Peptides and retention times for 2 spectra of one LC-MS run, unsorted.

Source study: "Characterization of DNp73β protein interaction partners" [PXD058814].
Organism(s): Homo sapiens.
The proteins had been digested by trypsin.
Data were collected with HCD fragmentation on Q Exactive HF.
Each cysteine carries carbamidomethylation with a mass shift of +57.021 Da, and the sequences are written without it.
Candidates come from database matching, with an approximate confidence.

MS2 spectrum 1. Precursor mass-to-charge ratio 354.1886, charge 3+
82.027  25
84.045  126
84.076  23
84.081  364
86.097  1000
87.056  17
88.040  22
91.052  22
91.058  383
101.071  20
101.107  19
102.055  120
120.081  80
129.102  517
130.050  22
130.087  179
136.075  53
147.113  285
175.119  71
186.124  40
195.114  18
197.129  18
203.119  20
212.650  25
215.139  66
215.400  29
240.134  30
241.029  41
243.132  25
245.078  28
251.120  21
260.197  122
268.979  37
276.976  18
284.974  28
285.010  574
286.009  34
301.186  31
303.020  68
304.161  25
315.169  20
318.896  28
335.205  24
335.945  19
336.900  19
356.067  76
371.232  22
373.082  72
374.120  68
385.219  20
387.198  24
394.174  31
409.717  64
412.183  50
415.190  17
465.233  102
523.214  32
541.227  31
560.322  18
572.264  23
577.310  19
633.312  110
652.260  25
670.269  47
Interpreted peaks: 147.113 [y1], 260.197 [y2], 633.312 [y5], 409.717 [y7^2+], 243.132 [b2], 129.102 [y1-18], 130.087 [y1-17], 371.232 [y3-18], 465.233 [y8-18^2+], 215.139 [a2], 315.169 [internal EGK], 374.120 [internal DEE], 84.045 [imm E-18], 84.081 [imm K-17], 86.097 [imm L/I], 88.040 [imm D], 101.107 [imm K], 102.055 [imm E]
ID: IEGKDEEIK
Match confidence: 0.98
tR = 17.7 min

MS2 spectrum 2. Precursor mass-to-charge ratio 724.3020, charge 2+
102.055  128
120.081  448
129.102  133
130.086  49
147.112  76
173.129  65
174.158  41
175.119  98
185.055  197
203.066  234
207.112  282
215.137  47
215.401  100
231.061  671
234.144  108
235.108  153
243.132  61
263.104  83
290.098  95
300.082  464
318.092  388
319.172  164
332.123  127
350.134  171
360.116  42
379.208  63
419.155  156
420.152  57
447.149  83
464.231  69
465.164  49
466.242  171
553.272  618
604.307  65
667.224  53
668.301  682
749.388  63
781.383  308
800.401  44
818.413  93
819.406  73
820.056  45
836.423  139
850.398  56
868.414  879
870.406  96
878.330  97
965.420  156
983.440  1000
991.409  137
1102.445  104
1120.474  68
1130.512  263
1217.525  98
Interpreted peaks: 175.119 [y1], 319.172 [y3], 466.242 [y4], 553.272 [y5], 668.301 [y6], 781.383 [y7], 868.414 [y8], 983.440 [y9], 1130.512 [y10], 231.061 [b2], 318.092 [b3], 465.164 [b4], 667.224 [b6], 850.398 [y8-18], 300.082 [b3-18], 447.149 [b4-18], 203.066 [a2], 290.098 [a3], 207.112 [internal SF-28], 235.108 [internal SF], 263.104 [internal FD], 332.123 [internal DSF-18], 350.134 [internal DSF], 120.081 [imm F]
ID: DDSFDSLDSFGSR
Match confidence: 0.99
tR = 65.8 min